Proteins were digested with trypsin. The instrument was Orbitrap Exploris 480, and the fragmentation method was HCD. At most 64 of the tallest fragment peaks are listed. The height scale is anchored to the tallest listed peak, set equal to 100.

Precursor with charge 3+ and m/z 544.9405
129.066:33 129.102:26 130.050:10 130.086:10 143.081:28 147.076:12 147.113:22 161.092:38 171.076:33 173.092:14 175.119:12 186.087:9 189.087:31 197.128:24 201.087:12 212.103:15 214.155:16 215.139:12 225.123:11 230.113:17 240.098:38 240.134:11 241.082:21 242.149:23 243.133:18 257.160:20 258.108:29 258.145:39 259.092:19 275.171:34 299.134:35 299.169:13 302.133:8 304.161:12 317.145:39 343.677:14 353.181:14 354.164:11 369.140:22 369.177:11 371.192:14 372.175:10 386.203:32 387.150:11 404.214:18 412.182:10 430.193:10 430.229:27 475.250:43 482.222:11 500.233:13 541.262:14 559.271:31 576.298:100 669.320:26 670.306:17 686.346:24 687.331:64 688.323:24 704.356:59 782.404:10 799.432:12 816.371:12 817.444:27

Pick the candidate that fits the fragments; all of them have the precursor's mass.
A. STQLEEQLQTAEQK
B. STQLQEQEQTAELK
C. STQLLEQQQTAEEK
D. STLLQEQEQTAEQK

A, that is, STQLEEQLQTAEQK.

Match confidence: 99%
Fragment matches:
576.30 → y5
687.33 → y6-17
704.36 → y6
475.25 → y4
317.15 → b3
258.15 → y2-17
161.09 → a2
240.10 → int EQ-18
299.13 → b3-18
275.17 → y2
171.08 → b2-18
386.20 → y3-18
189.09 → b2
559.27 → b5
258.11 → int EQ
430.23 → b4
817.44 → y7
129.10 → y1-18
686.35 → y6-18
242.15 → int QL
369.14 → int EEQ-18
147.11 → y1
241.08 → int EE-18
257.16 → y2-18
259.09 → int EE
404.21 → y3
243.13 → int LE
230.11 → int TQ
670.31 → b6-18
214.16 → int QL-28
212.10 → int TQ-18
541.26 → b5-18
343.68 → y6-18^2
353.18 → int QLE-18
173.09 → int TA
371.19 → int QLE
500.23 → int QLEE
816.37 → b7
201.09 → int AE
799.43 → y7-18
215.14 → int LE-28
225.12 → int LE-18
387.15 → int EEQ
354.16 → int LEE-18
372.18 → int LEE
430.19 → int QTAE
130.09 → y1-17
302.13 → int TAE